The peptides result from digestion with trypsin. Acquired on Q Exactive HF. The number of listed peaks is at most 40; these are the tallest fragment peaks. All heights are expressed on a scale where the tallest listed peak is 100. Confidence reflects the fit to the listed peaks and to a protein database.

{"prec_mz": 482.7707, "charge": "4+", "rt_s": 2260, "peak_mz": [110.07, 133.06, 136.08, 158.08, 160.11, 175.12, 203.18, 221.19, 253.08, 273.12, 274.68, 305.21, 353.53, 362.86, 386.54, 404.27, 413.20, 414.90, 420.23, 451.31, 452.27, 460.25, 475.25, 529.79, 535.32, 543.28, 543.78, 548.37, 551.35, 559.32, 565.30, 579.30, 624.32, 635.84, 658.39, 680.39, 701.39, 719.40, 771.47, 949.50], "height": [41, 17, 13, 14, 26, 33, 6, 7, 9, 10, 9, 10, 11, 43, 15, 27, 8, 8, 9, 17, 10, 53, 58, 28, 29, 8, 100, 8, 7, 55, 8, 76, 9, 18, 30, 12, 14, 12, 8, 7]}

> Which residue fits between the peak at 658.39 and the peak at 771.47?
With a residue mass of 113.08, leucine or isoleucine (L/I) matches the gap of 113.08.

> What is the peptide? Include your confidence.
(itraq8)-DRPFEHALVVGIDR
Est. probability: 0.99

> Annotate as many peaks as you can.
[(110.07, "H immonium"), (175.12, "y1"), (273.12, "y2-NH3"), (362.86, "b6+++"), (386.54, "b7+++"), (420.23, "b1"), (460.25, "y4"), (475.25, "b5++"), (543.78, "b6++"), (559.32, "y5"), (579.30, "b7++"), (635.84, "b8++"), (658.39, "y6"), (771.47, "y7"), (949.50, "b5")]

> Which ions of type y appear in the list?
y1, y4, y5, y6 and y7.